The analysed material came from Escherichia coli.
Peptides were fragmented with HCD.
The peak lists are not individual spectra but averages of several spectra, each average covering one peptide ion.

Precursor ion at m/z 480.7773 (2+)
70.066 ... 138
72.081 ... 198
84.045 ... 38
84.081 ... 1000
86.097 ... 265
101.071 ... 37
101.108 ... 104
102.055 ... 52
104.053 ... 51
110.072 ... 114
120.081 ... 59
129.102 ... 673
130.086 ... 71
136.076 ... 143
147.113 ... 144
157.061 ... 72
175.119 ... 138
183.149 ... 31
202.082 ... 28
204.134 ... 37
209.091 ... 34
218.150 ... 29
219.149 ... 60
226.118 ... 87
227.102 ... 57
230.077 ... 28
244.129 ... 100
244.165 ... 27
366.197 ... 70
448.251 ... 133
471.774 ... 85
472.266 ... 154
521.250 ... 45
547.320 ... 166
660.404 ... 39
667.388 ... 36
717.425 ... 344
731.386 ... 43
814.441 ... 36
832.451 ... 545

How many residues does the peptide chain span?
Residues: 9.

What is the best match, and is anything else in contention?
KN[Deamidated]GLVSSVR (99%)

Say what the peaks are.
175.12 → y1+
448.25 → y4+
547.32 → y5+
660.40 → y6+
717.43 → y7+
832.45 → y8+
244.13 → b2+
814.44 → y8-H2O+
226.12 → b2-H2O+
227.10 → b2-NH3+
101.11 → a1+
471.77 → p-H2O++
472.27 → p-NH3++
72.08 → immonium V
84.08 → immonium K-NH3
86.10 → immonium L/I

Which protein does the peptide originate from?
HTH-type transcriptional regulator IscR (iscR, P0AGK8), residues 51 to 59.

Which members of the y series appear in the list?
y1, y4, y5, y6, y7 and y8.

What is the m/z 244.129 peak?
That peak, m/z 244.129, is b2+: the first 2 residues (KN), charge 1+.